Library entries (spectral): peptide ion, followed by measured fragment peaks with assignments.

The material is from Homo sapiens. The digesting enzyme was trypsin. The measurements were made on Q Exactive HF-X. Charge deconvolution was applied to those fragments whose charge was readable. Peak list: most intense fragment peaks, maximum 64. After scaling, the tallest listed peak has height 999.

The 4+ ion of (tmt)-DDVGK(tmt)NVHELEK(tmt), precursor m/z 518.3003
101.0711/60 102.0552/54 [immonium E] 110.0715/999 [immonium H] 136.0761/50 155.0820/35
158.0928/32 173.1501/37 175.1195/109 197.1290/37 214.7142/48
215.1396/31 230.1709/444 [intact tag] 248.1814/41 253.0938/32 267.1098/38 [int(HE)]
311.1359/124 329.2393/28 329.7550/28 330.2715/35 376.2769/386 [y1]
457.3088/29 460.2256/151 [b2] 477.3249/56 478.3279/134 489.3613/76
505.3195/139 [y2] 586.3329/89 601.3882/33 618.4048/201 [y3] 626.4207/90
648.4366/79 686.4984/143 697.4576/32 729.4391/36 [y4-18] 736.4674/51
747.4482/143 [y4] 757.5725/109 785.5667/143 786.4138/39 884.5117/37 [y5]
886.6150/122 914.6104/442 945.5812/31 [a5] 973.5729/237 [b5] 1011.6630/95
1059.6222/156 [a6] 1069.6984/91 1080.6891/100 1087.6183/767 [b6] 1098.6964/193
1158.6919/418 [a7] 1186.6873/387 [b7] 1296.7578/85 1323.7550/32 [b8] 1324.7521/33 [b8 isotope]
1350.7834/41 1452.7932/73 [b9] 1553.9181/52 1601.9487/56 1715.9839/66
1718.9818/39 1758.0698/117 1873.0984/183 2069.3813/217
Assignment confidence: 0.99

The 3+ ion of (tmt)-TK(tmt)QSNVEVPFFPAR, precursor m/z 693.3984
101.0712/62 [immonium Q] 102.0552/68 [immonium E] 110.0716/247 112.0872/55 [immonium R-17] 120.0811/224 [immonium F]
136.0762/136 141.1026/60 158.0929/66 [y1-17] 169.0977/82 169.1340/58
173.1502/83 175.1195/416 [y1] 176.1602/57 186.1242/53 186.1535/66
188.1603/61 197.1291/49 217.1342/102 230.1710/999 [intact tag] 245.1293/168
248.1816/124 278.1633/52 279.1606/74 326.1834/231 [y3-17] 329.2400/69
331.2193/53 [b1] 343.2097/134 [y3] 343.2551/79 375.2160/237 376.2140/309
376.2769/149 392.1985/52 [int(PFF)] 442.3241/134 473.2529/56 [y4-17] 490.2788/96 [y4]
530.3521/53 556.4117/90 637.3472/77 [y5] 657.4155/79 734.4006/516 [y6]
744.4475/110 788.5417/74 [a3] 815.4855/119 816.5362/83 [b3] 833.4697/66 [y7]
834.4724/86 875.5729/60 [a4] 903.5693/101 [b4] 963.5231/85 989.6170/130 [a5]
1017.6128/563 [b5] 1062.5837/59 1088.6862/261 1090.6058/61 1115.6818/335
1217.7288/166 [a7] 1245.7247/857 [b7] 1262.6591/50 [y11] 1316.8002/70 [a8] 1344.7931/391 [b8]
1905.0446/104 1922.0658/490 2061.1694/80 2079.1904/358
Assignment confidence: 0.99